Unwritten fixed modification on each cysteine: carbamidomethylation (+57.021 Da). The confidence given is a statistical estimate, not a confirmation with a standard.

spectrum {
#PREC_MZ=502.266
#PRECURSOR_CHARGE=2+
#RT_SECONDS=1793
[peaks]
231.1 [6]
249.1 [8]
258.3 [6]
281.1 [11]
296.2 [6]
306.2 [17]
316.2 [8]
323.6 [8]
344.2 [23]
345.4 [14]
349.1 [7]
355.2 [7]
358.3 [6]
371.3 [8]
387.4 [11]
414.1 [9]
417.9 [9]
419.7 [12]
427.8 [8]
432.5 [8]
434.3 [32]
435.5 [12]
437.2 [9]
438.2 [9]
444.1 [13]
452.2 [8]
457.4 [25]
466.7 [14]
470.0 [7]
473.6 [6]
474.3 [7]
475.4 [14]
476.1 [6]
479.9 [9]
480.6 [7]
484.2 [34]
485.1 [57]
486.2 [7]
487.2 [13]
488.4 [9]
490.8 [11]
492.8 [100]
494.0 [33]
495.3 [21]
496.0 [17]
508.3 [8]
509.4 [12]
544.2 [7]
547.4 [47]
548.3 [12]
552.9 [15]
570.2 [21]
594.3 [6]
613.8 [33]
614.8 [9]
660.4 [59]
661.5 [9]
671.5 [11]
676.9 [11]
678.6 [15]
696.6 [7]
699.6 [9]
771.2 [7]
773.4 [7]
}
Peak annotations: 231.1 b2 | 306.2 y2 | 316.2 a3 | 344.2 b3 | 387.4 y6(2+) | 434.3 y3 | 457.4 b4 | 492.8 precursor-H2O(2+) | 547.4 y4 | 548.3 y4+i | 570.2 b5 | 660.4 y5 | 661.5 y5+i | 773.4 y6
Ranking:
1. DDILLQMR: 0.99
PTMs: none | Matched intensity: 39% | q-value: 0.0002 | Organism: Eubacterium limosum | Measured neutral mass: 1002.517 Da

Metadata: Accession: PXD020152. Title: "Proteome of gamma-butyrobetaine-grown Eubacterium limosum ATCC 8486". The origin of the sample is Eubacterium limosum. Cells lysed (RIPA, urea/thiourea), TCA precipitated, reduced, alkylated, trypsin digested; online 2D LC (high-pH C18 in 8 fractions, then low-pH C18) on Orbitrap Fusion, data-dependent MS/MS. The sample was digested using trypsin. Acquisition instrument: Orbitrap Fusion. The fragment scans are low resolution (about ±0.5 m/z).